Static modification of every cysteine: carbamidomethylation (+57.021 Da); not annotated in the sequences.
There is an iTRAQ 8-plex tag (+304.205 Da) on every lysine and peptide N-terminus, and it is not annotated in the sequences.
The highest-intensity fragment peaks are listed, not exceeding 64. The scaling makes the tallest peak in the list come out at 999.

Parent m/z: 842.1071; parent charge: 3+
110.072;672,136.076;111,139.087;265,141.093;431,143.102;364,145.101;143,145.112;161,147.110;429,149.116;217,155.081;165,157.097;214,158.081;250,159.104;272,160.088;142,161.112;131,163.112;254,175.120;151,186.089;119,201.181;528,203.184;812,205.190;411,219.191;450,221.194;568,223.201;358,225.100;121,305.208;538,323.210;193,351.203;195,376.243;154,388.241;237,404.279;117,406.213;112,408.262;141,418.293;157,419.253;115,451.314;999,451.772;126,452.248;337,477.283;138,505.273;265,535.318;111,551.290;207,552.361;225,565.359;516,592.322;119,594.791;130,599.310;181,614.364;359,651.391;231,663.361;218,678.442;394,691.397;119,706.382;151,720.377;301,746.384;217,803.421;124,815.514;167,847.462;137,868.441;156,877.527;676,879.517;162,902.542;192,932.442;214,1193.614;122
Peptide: M(+15.99)FFGEGQASLSFSHLNK
P(correct): 0.99
Mods: oxidation on M1
Mass error: -1.9 ppm
Explained intensity: 26%
Bonds covered: 10 of 16
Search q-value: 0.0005
Observed mass: 2523.299 Da
Order taken from the database: G6-F12
Assigned peaks:
110.072;672 = imm H,136.076;111 = unassigned,139.087;265 = unassigned,141.093;431 = unassigned,143.102;364 = unassigned,145.101;143 = unassigned,145.112;161 = unassigned,147.110;429 = unassigned,149.116;217 = unassigned,155.081;165 = unassigned,157.097;214 = unassigned,158.081;250 = unassigned,159.104;272 = unassigned,160.088;142 = unassigned,161.112;131 = unassigned,163.112;254 = unassigned,175.120;151 = unassigned,186.089;119 = unassigned,201.181;528 = unassigned,203.184;812 = unassigned,205.190;411 = unassigned,219.191;450 = unassigned,221.194;568 = unassigned,223.201;358 = unassigned,225.100;121 = unassigned,305.208;538 = unassigned,323.210;193 = unassigned,351.203;195 = unassigned,376.243;154 = unassigned,388.241;237 = unassigned,404.279;117 = unassigned,406.213;112 = unassigned,408.262;141 = y4^2+,418.293;157 = unassigned,419.253;115 = unassigned,451.314;999 = y1,451.772;126 = y5^2+,452.248;337 = b1,477.283;138 = unassigned,505.273;265 = unassigned,535.318;111 = b2-CH4SO,551.290;207 = unassigned,552.361;225 = unassigned,565.359;516 = y2,592.322;119 = unassigned,594.791;130 = unassigned,599.310;181 = b2,614.364;359 = unassigned,651.391;231 = unassigned,663.361;218 = unassigned,678.442;394 = y3,691.397;119 = unassigned,706.382;151 = unassigned,720.377;301 = unassigned,746.384;217 = b3,803.421;124 = b4,815.514;167 = y4,847.462;137 = unassigned,868.441;156 = unassigned,877.527;676 = unassigned,879.517;162 = unassigned,902.542;192 = y5,932.442;214 = b5,1193.614;122 = unassigned

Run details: The sample material stems from Sus scrofa domesticus. Sample conditions: run type: fraction series; strain: Duroc x Landrace x Large White crossbred; material: longissimus dorsi skeletal muscle; multiplexed diets: control (1.31% lysine), lysine deficiency (0.83% lysine), lysine rescue, pooled reference; fraction: 10. Enzyme used for proteolysis: trypsin. Fragmentation: HCD; instrument: Orbitrap Fusion.